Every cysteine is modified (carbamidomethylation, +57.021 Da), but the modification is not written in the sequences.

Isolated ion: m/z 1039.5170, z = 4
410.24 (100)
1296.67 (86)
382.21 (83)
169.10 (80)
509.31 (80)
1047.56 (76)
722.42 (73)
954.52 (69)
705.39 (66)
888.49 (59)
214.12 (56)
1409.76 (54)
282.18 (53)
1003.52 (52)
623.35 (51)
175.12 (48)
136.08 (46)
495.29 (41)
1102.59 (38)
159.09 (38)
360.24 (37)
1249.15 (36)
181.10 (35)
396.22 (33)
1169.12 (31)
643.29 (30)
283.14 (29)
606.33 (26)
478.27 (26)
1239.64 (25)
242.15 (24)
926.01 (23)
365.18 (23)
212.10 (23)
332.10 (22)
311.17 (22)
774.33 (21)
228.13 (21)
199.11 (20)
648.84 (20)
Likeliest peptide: VNPAIQVPTLCGNMYCGSVWGGLASIIGHVDSAQLEGKR (confidence 99%)
Modifications: only the fixed ones
Formula: C180H288N52O55S3
Monoisotopic mass: 4154.0500 Da
Share of listed intensity explained: 99%
Organism: Neurospora crassa
Explained peaks: 410.24 [internal PAIQ], 1296.67 [y12], 382.21 [b4], 169.10 [internal PA], 509.31 [internal PAIQV], 1047.56 [y20 2+], 722.42 [b7], 954.52 [y19 2+], 705.39 [b7-NH3], 888.49 [y8], 214.12 [b2], 1409.76 [y13], 282.18 [internal PAI], 1003.52 [y9], 623.35 [b6], 175.12 [y1], 136.08 [immonium Y], 495.29 [b5], 1102.59 [y10], 159.09 [immonium W], 360.24 [y3], 1249.15 [y24 2+], 181.10 [internal PT-H2O], 396.22 [internal NPAI], 1169.12 [y23 2+], 643.29 [internal PTLCGN], 283.14 [internal NPA], 606.33 [b6-NH3], 478.27 [b5-NH3], 1239.64 [y11], 242.15 [internal IQ], 926.01 [y18 2+], 365.18 [b4-NH3], 212.10 [internal NP], 332.10 [internal CGN], 311.17 [b3], 228.13 [internal QV], 199.11 [internal PT], 648.84 [y12 2+]

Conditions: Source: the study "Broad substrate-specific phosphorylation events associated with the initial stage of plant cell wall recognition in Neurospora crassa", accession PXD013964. Source species: Neurospora crassa. Conditions of this sample: strain: FGSC 2489; genotype: wild type; medium: Vogel's salts, pre-grown on 2% sucrose; treatment: D-galacturonic acid + L-rhamnose; dose: 1 mM each; time: 2 minute. Protein digestion was performed with trypsin. Instrument | Q Exactive.